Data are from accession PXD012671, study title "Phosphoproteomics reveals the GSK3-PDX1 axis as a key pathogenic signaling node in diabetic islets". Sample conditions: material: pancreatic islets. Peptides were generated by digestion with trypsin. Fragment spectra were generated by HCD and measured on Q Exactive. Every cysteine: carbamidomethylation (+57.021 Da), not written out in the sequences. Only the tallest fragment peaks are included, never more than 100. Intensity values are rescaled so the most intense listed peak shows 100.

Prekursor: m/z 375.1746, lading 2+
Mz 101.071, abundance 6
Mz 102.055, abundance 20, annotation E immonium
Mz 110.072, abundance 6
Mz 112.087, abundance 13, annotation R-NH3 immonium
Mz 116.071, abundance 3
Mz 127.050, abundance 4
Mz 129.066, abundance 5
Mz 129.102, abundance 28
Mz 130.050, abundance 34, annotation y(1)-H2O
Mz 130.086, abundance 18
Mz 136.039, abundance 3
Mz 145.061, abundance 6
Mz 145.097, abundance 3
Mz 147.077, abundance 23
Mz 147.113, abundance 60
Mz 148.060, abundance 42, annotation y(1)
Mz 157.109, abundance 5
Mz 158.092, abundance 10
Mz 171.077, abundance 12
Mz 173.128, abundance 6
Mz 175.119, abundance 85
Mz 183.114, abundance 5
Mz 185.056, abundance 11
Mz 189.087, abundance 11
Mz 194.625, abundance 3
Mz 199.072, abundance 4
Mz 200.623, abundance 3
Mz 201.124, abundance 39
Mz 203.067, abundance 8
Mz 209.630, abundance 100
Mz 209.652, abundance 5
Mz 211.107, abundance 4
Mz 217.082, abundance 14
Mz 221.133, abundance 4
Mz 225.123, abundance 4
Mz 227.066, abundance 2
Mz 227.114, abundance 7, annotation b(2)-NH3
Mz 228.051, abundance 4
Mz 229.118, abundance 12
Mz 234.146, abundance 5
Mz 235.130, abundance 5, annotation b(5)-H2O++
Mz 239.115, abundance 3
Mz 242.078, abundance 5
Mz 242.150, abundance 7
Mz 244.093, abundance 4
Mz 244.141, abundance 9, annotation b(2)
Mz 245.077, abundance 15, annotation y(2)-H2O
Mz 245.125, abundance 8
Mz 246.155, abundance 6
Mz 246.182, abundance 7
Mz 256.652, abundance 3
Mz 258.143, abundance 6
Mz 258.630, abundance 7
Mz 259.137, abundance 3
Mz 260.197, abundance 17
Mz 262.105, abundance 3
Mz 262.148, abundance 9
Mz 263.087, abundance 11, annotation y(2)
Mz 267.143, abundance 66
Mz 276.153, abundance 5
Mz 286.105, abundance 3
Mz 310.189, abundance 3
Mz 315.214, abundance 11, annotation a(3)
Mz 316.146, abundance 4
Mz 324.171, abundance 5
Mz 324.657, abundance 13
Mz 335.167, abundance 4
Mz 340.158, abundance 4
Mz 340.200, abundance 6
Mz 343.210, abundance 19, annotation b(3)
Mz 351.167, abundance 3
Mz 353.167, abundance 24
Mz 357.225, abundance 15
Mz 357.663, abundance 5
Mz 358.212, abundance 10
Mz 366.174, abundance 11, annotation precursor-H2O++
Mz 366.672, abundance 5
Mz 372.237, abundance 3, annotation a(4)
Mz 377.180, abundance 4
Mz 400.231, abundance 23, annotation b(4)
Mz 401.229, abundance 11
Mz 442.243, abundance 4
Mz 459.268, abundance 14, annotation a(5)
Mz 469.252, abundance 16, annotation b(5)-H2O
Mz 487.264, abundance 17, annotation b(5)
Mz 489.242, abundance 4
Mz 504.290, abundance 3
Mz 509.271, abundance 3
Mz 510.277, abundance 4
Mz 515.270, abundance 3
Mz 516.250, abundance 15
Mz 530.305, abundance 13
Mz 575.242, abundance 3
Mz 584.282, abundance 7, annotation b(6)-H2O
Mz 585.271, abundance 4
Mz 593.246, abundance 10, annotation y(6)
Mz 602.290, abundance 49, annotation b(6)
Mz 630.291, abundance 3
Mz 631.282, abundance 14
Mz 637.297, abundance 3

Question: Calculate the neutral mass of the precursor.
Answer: 748.335 Da, the result of (m/z minus 1.00728) times 2.

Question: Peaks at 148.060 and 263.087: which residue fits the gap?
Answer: Gap 115.027: aspartate (D), residue mass 115.027.

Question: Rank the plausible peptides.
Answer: RSVGSDE (confidence 99%)

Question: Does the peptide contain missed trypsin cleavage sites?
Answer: 1, after R1.

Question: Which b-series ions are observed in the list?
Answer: b2, b3, b4, b5 and b6.